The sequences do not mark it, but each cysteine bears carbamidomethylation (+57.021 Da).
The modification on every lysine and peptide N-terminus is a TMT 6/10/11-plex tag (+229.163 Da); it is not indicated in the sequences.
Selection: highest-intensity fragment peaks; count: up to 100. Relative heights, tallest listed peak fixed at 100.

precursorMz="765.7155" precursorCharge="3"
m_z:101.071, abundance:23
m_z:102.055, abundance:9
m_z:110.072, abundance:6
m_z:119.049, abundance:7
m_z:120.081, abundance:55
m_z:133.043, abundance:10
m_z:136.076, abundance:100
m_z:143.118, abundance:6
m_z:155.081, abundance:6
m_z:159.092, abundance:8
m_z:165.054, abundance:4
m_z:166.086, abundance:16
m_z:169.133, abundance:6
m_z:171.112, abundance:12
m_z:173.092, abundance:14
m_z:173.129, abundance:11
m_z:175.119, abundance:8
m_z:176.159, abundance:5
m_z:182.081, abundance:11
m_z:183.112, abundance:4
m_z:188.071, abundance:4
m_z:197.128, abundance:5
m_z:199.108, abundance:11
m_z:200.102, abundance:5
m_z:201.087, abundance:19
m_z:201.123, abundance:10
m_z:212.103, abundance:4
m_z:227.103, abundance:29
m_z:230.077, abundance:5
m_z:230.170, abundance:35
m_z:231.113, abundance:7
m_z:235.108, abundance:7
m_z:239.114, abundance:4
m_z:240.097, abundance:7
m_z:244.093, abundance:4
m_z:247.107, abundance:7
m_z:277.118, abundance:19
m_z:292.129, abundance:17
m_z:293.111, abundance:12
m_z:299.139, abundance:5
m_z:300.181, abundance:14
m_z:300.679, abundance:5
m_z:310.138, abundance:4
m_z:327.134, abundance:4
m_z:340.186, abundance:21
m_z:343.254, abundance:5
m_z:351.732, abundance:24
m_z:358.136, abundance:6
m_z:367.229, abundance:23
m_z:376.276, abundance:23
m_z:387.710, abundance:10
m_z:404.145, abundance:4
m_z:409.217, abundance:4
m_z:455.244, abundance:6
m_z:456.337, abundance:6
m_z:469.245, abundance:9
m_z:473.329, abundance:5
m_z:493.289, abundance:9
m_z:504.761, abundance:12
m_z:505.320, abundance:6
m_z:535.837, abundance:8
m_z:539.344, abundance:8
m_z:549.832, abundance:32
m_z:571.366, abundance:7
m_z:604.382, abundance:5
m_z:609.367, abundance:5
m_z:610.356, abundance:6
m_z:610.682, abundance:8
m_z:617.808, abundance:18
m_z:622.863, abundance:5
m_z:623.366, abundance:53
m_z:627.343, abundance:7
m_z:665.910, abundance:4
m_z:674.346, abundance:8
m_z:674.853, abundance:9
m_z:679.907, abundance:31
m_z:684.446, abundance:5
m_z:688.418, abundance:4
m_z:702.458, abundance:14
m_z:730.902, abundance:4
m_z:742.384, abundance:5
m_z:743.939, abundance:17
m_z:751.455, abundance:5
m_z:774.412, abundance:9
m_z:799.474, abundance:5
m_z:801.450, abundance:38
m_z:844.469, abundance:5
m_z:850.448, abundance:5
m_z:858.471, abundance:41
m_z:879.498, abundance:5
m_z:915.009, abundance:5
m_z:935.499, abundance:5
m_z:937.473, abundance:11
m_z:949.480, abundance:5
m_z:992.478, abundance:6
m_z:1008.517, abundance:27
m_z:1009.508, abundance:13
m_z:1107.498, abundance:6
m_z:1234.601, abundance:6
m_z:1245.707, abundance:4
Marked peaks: 182.081 y1; 310.138 y2; 367.229 b1; 627.343 b3; 774.412 b4; 387.710 b4²⁺; 937.473 b5; 469.245 b5²⁺; 1008.517 b6; 504.761 b6²⁺; 1234.601 b8; 617.808 b8²⁺; 674.346 b9²⁺; 730.902 b10²⁺; 292.129 y2-H2O; 293.111 y2-NH3; 340.186 internal-PEL; 101.071 imm Q; 102.055 imm E; 110.072 imm H; 120.081 imm F; 136.076 imm Y; 230.170 whole tag; 674.853 b9²⁺+i
Possible sequences:
#1 HPYFYAPELLYYAQQY | 0.99
Mods: only the fixed ones
Formula: C111[13C]4H152N21[15N]O28
Calculated mass: 2294.1251 Da
Precursor error: -0.2 ppm
Intensity explained: 37%
Bonds covered: 10 of 15
Protein: Albumin (ALB, P49822)
Measured neutral mass: 2294.125 Da

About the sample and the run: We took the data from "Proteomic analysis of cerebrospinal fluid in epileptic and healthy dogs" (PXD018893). Biological source: Canis lupus familiaris. CSF proteins (35 µg) reduced, alkylated, acetone-precipitated, trypsin-digested, TMT sixplex labelled with pooled internal standard; nanoLC on 50 cm PepMap C18, 120 min gradient, Q Exactive Plus positive mode DDA Top8 with HCD. Sample conditions: material: cerebrospinal fluid. Peptides were generated by digestion with trypsin. The data come from Q Exactive Plus.